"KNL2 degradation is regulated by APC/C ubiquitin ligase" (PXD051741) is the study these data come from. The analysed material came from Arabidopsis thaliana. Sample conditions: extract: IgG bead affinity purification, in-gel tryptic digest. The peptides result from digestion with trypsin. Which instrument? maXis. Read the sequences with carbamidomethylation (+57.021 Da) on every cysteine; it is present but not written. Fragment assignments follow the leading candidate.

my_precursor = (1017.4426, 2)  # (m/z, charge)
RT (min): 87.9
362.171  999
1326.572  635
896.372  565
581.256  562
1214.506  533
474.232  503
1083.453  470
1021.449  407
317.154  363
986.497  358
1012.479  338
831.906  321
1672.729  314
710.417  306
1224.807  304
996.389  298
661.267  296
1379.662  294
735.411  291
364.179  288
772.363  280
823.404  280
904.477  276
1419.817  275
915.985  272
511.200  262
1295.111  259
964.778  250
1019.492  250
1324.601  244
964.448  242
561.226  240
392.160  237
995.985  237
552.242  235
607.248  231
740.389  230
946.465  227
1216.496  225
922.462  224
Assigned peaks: 581.256 = y5 | 896.372 = y7 +WE | 1326.572 = y10 +LMW | 1672.729 = y13 +MNT | 362.171 = b3 +DVF | 607.248 = b5 +MN | 1324.601 = b10
Candidates:
* DVFMNTLMWWEDFDGK - 0.90
Formula: C94H128N20O27S2
Matched intensity: 26%
Backbone bonds with an ion: 6 of 15
Precursor neutral mass: 2032.871 Da
Order not fixed by the main ion series: D1-F3, M4-N5, L7-W9, D12-K16